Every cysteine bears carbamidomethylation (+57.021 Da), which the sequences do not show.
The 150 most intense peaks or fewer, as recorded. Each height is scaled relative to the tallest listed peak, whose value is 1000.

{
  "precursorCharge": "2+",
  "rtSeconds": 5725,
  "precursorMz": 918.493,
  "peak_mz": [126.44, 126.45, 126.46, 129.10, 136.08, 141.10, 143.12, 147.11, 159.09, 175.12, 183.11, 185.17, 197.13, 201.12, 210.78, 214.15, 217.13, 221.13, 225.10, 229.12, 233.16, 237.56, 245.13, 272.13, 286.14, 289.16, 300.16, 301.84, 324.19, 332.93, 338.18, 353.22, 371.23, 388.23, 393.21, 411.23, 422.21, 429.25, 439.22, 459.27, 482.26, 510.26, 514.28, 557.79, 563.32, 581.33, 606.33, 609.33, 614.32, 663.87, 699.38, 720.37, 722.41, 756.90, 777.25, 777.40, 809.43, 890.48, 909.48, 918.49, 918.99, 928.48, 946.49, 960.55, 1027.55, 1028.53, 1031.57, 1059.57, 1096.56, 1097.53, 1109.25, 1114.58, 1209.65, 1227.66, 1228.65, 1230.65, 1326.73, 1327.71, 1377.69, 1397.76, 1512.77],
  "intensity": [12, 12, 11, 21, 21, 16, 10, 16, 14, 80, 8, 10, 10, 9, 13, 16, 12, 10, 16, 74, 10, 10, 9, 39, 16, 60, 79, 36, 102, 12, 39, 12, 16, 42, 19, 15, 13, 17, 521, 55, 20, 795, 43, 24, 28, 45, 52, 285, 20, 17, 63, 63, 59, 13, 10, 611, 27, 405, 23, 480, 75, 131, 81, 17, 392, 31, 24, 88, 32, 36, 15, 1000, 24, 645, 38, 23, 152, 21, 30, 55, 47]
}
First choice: [Gln->pyro-Glu]-QVIDAVISHIGNFAVNR
P(correct): 0.99
Mods: cyclisation to pyroglutamate on the N-terminus
Molecular formula: C82H130N24O24
Calculated monoisotopic mass: 1834.9690 Da
Explained intensity: 93%
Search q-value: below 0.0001
Protein match: General negative regulator of transcription subunit 1 (SMACR_03402, A0A8S8ZQ14)
Position in protein: 1947-1963
Taxon: Sordaria macrospora
Precursor neutral mass: 1834.971 Da
Residues whose order the peaks leave open: Q1-I3
Peaks accounted for: 175.12 y1; 183.11 a2; 201.12 internal IS; 225.10 internal SH; 229.12 internal ID; 272.13 y2-NH3; 286.14 internal DAV; 289.16 y2; 300.16 internal IDA; 324.19 b3; 338.18 internal ISH; 371.23 internal AVIS; 388.23 y3; 411.23 a4; 439.22 b4; 459.27 y4; 482.26 a5; 510.26 b5; 514.28 y9++; 557.79 y10++; 581.33 a6; 606.33 y5; 609.33 b6; 614.32 y11++; 663.87 y12++; 699.38 y13++; 720.37 y6; 722.41 b7; 756.90 y14++; 777.40 y7; 809.43 b8; 890.48 y8; 909.48 p-H2O++; 918.49 p++; 918.99 p++ isotope; 928.48 b9-H2O; 946.49 b9; 1027.55 y9; 1059.57 b10; 1096.56 y10-H2O; 1097.53 y10-NH3; 1114.58 y10; 1209.65 y11-H2O; 1227.66 y11; 1228.65 y11 isotope; 1230.65 b12; 1326.73 y12; 1397.76 y13; 1512.77 y14

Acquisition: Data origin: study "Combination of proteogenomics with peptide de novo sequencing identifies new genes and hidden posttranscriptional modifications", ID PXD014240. The specimen is from Sordaria macrospora. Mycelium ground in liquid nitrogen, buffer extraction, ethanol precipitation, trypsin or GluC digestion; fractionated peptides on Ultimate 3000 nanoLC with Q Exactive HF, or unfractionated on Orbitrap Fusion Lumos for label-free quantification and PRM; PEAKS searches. Experimental condition: strain: R19027 (wild type); genotype: wild type; genome: PRJNA391581; material: mycelium; time: 7 days; medium: BMM liquid medium; method: trypsin digestion, pH 8. Protease for the digest: trypsin.